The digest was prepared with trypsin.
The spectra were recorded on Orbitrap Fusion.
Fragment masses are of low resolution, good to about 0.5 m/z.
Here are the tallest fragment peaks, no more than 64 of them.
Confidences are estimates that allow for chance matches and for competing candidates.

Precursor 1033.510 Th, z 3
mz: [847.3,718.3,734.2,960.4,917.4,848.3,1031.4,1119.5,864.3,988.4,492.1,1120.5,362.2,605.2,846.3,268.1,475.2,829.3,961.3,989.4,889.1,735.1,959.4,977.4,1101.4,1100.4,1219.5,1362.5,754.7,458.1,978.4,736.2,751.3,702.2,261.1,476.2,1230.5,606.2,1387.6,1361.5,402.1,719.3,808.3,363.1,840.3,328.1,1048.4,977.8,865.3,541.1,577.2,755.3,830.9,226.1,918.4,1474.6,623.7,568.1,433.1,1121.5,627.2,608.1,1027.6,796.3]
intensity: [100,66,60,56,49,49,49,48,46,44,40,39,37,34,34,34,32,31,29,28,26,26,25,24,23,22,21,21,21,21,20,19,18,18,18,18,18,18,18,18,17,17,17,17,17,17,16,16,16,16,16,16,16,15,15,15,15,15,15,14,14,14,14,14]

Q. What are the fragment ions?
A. 261.1 -> y2 +NK; 362.2 -> y3 +T; 475.2 -> y4 +L; 718.3 -> y7 +GSV; 846.3 -> y8 +Q; 917.4 -> y9 +A; 988.4 -> y10 +A; 702.2 -> y14 2+; 492.1 -> b4; 605.2 -> b5 +L; 734.2 -> b6 +E; 847.3 -> b7 +L; 960.4 -> b8 +I; 1031.4 -> b9 +A; 1361.5 -> b12 +SEN; 754.7 -> b13 2+ +F; 458.1 -> y4-NH3; 829.3 -> b7-H2O; 1100.4 -> b10-H2O; 1101.4 -> b10-NH3; 1230.5 -> b11-NH3; 577.2 -> a5; 796.3 -> y16 2+ or b14-H2O 2+; 840.3 -> b15-NH3 2+ or b15-H2O 2+; 1219.5 -> b23 2+ or a11; 1027.6 -> precursor-H2O 3+; 606.2 -> b5 M+1; 719.3 -> y7 M+1; 735.1 -> b6 M+1; 848.3 -> b7 M+1; 918.4 -> y9 M+1; 961.3 -> b8 M+1; 989.4 -> y10 M+1

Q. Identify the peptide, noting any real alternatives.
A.
  [-17.0265]-QQDHLELIASENFTSPAVM[+15.9949]AAQGSVLTNK (0.99)

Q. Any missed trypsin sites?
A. No, none.

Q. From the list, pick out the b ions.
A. b4, b5, b6, b7, b8, b9, b12 and b13.

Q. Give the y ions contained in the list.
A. y2, y3, y4, y7, y8, y9, y10 and y14.

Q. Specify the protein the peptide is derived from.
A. Serine hydroxymethyltransferase (glyA, Q111H1), residues 25 to 53.